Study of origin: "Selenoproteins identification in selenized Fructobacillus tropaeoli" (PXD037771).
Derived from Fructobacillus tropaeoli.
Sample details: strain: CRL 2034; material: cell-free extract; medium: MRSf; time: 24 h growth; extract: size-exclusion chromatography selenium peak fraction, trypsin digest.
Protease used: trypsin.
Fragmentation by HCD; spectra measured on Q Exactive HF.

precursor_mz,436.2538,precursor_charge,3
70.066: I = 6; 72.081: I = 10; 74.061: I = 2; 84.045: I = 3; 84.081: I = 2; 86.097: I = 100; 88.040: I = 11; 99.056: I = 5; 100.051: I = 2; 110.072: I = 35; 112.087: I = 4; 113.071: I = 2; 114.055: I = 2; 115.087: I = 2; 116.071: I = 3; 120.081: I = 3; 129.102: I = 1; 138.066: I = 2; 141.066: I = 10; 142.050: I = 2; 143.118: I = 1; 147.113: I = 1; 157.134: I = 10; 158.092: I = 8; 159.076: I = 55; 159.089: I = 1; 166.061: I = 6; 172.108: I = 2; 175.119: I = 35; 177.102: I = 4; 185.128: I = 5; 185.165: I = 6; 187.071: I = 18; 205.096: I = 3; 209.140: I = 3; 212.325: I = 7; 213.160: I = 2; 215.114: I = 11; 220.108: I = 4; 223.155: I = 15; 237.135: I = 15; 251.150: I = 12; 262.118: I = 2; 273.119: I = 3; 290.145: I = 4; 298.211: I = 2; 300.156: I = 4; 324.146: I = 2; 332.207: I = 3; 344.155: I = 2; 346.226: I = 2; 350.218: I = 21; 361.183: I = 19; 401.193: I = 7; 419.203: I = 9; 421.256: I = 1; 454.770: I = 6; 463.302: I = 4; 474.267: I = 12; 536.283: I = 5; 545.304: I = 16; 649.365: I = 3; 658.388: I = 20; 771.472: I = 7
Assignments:
ion	m/z
y(1) +R	175.119
y(2) +D	290.145
y(3) +A	361.183
y(4) +L	474.267
y(5) +A	545.304
y(6) +L	658.388
y(7) +I	771.472
y(8)(2+) +H	454.770
b(2) +DA	187.071
b(3) +L	300.156
b(5) +VH	536.283
b(6) +I	649.365
y(1)-NH3	158.092
y(2)-NH3	273.119
y(3)-NH3	344.155
a(1)	88.040
a(2)	159.076
internal AL-CO	157.134
internal AL	185.128
internal LV-CO	185.165
internal VH-CO	209.140
internal LV	213.160
internal HI-CO	223.155
internal VH	237.135
internal HI	251.150
internal ILA	298.211
internal LVH	350.218
internal ALVH	421.256
internal LVHI	463.302
immonium V	72.081
immonium L/I	86.097
immonium H	110.072
immonium R-NH3	112.087
Peptide: DALVHILALADR, probability 0.99
Mods: none | Share of listed intensity explained: 81% | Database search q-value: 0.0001 | Neutral mass: 1305.740 Da